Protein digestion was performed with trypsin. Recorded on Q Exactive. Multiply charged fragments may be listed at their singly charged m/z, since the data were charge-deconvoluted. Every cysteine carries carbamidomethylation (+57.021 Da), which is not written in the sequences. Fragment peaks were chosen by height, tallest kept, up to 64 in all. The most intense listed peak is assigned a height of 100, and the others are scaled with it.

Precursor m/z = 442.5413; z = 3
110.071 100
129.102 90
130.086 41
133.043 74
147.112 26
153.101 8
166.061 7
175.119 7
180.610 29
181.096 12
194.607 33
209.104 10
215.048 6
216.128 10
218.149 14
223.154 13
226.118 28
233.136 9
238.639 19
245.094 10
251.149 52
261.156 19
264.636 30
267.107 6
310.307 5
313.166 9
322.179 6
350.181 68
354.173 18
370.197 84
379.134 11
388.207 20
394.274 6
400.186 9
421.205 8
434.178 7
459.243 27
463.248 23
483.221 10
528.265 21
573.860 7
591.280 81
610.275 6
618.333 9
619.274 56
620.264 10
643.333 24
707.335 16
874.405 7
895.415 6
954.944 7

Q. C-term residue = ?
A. K (lysine).

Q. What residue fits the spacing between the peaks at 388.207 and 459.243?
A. Peak-to-peak difference 71.036; matches alanine (A), residue mass 71.037.

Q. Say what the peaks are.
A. 147.112 (y1 +K), 261.156 (y2 +N), 463.248 (y4 +TT), 707.335 (y6 +PM(ox)), 354.173 (y6(2+)), 251.149 (b2 +HL), 388.207 (b3 +H), 194.607 (b3(2+)), 459.243 (b4 +A), 619.274 (b5 +C), 129.102 (y1-H2O), 130.086 (y1-NH3), 643.333 (y6-CH4SO), 874.405 (y8-CH4SO), 233.136 (b2-H2O), 370.197 (b3-H2O), 223.154 (a2), 591.280 (a5), 421.205 (precursor-CH4SO(3+)), 209.104 (internal-HA), 245.094 (internal-PM(ox)), 110.071 (immonium H), 133.043 (immonium C(cam))

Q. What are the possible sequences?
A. HLHACPM(ox)TTNK (high)

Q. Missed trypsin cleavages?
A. Zero.

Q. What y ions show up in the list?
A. y1, y2, y4 and y6.

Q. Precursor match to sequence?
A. m/z (calc) = 442.5412; error = +0.3 ppm.

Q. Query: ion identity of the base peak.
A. m/z 110.071: immonium H, the immonium ion of histidine.